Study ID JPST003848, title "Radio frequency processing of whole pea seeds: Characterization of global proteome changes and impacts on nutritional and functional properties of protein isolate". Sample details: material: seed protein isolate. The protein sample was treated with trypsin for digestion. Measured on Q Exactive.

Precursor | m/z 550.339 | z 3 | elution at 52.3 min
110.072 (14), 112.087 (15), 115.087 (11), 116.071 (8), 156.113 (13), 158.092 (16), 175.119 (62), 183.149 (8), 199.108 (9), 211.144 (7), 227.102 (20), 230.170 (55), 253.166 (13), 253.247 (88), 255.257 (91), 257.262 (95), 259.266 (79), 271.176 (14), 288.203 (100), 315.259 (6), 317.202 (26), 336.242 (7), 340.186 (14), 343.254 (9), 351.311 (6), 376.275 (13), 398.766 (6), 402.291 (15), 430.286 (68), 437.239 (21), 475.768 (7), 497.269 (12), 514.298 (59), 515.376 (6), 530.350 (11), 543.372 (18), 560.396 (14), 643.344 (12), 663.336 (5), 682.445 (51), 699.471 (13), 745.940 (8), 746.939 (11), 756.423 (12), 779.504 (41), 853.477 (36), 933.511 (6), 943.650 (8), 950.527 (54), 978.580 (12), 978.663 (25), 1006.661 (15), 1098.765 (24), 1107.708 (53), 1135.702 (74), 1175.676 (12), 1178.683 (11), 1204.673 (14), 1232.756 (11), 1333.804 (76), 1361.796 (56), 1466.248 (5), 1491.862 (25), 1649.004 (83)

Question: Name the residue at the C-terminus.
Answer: Arginine, symbol R.

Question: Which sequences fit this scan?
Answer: [+229.1629]-SLIRPPLEPEIR
ID confidence: 0.99

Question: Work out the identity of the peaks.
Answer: 112.087 Imm-R-NH3; 158.092 y1-NH3; 175.119 y1; 183.149 PL-CO internal; 199.108 EP-CO internal; 211.144 PL internal; 227.102 EP internal; 230.170 cleaved tag; 271.176 y2-NH3; 288.203 y2; 317.202 b1; 340.186 PLE internal; 398.766 b5^2+; 402.291 a2; 430.286 b2; 437.239 PPLE internal; 475.768 y8^2+; 497.269 y4-NH3; 514.298 y4; 515.376 a3; 543.372 b3; 643.344 y5; 663.336 PPLEPE internal; 682.445 b4-NH3; 699.471 b4; 756.423 y6; 779.504 b5-NH3; 853.477 y7; 933.511 y8-NH3; 950.527 y8; 978.663 a7; 1006.661 b7; 1107.708 a8; 1135.702 b8; 1232.756 b9; 1333.804 a10; 1361.796 b10

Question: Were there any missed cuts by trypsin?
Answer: There are none.